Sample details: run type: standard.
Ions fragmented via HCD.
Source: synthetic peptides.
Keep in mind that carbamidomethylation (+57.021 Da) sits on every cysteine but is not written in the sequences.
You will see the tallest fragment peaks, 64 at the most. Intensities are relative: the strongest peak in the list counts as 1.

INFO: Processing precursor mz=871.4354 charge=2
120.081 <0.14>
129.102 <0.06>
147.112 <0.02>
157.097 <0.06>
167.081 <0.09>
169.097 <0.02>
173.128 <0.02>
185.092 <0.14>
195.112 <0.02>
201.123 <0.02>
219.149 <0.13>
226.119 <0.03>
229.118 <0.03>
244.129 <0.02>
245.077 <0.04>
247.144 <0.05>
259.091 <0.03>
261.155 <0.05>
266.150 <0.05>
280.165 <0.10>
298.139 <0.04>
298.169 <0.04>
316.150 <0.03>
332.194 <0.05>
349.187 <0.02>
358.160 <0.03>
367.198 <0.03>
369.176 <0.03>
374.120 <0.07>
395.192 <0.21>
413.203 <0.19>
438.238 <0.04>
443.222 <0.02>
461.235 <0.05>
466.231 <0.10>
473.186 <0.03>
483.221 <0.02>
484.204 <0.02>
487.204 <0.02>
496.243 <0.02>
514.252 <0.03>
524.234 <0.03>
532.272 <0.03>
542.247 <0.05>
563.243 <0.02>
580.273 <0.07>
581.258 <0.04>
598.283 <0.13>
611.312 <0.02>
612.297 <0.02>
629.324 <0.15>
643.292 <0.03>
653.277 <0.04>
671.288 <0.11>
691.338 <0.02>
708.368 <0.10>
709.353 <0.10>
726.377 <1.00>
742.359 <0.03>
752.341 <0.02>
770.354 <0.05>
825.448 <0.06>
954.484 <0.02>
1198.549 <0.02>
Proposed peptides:
#1 VFPSLDEEVPPAEANK (99%)
Modified residues: none | Chemical formula: C78H120N18O27 | Share of listed intensity explained: 83% | Precursor neutral mass: 1740.856 Da
Explained peaks: Imm-F 120.081, y1-H2O 129.102, y1 147.112, int. PS-CO 157.097, int. PS-H2O 167.081, int. PA 169.097, int. SL-CO 173.128, int. PS 185.092, int. PP 195.112, int. SL 201.123, a2 219.149, int. LD 229.118, y2-NH3 244.129, int. DE 245.077, b2 247.144, int. EE 259.091, y2 261.155, int. PPA 266.150, int. PAE 298.139, int. SLD 316.150, y3 332.194, int. LDE 358.160, int. PAEA 369.176, int. DEE 374.120, int. PPAE 395.192, int. PSLD 413.203, y4-H2O 443.222, y4 461.235, int. PPAEA 466.231, int. DEEV 473.186, int. PAEAN 483.221, int. LDEE 487.204, y5 532.272, int. PSLDE 542.247, int. PPAEAN 580.273, y6-H2O 611.312, y6-NH3 612.297, y6 629.324, int. PSLDEE 671.288, y7-H2O 708.368, y7-NH3 709.353, y7 726.377, y8 825.448, y9 954.484, y11 1198.549